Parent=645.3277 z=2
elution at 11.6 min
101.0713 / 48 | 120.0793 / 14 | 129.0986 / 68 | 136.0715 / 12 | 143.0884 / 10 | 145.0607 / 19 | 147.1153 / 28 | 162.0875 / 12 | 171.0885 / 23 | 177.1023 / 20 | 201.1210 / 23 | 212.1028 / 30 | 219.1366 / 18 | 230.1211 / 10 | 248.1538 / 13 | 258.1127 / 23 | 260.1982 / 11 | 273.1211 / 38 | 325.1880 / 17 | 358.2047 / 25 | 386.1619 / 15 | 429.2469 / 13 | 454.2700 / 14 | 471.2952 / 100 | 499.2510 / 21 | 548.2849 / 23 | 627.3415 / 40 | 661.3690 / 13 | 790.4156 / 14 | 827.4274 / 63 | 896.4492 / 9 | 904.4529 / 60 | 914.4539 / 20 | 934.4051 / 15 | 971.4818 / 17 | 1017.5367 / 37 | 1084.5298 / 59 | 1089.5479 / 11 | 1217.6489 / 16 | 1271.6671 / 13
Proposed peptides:
1. SGQINELHYTK	0.95
2. SGQINEIHYTK	0.05
The I/L forms fit the peaks equally well.
PTMs: none | Share of listed intensity explained: 27% | Bonds covered: 7 of 10 | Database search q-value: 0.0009 | Neutral mass: 1288.641 Da
Fragment ions (top candidate):
101.0713 / 48 "imm. Q" | 120.0793 / 14 "n/a" | 129.0986 / 68 "n/a" | 136.0715 / 12 "n/a" | 143.0884 / 10 "n/a" | 145.0607 / 19 "b2" | 147.1153 / 28 "y1" | 162.0875 / 12 "n/a" | 171.0885 / 23 "n/a" | 177.1023 / 20 "n/a" | 201.1210 / 23 "n/a" | 212.1028 / 30 "n/a" | 219.1366 / 18 "n/a" | 230.1211 / 10 "n/a" | 248.1538 / 13 "n/a" | 258.1127 / 23 "n/a" | 260.1982 / 11 "n/a" | 273.1211 / 38 "b3" | 325.1880 / 17 "n/a" | 358.2047 / 25 "n/a" | 386.1619 / 15 "n/a" | 429.2469 / 13 "n/a" | 454.2700 / 14 "n/a" | 471.2952 / 100 "n/a" | 499.2510 / 21 "n/a" | 548.2849 / 23 "y4" | 627.3415 / 40 "n/a" | 661.3690 / 13 "y5" | 790.4156 / 14 "y6" | 827.4274 / 63 "n/a" | 896.4492 / 9 "n/a" | 904.4529 / 60 "y7" | 914.4539 / 20 "n/a" | 934.4051 / 15 "n/a" | 971.4818 / 17 "n/a" | 1017.5367 / 37 "y8" | 1084.5298 / 59 "n/a" | 1089.5479 / 11 "n/a" | 1217.6489 / 16 "n/a" | 1271.6671 / 13 "n/a"

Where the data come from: Digestion: trypsin.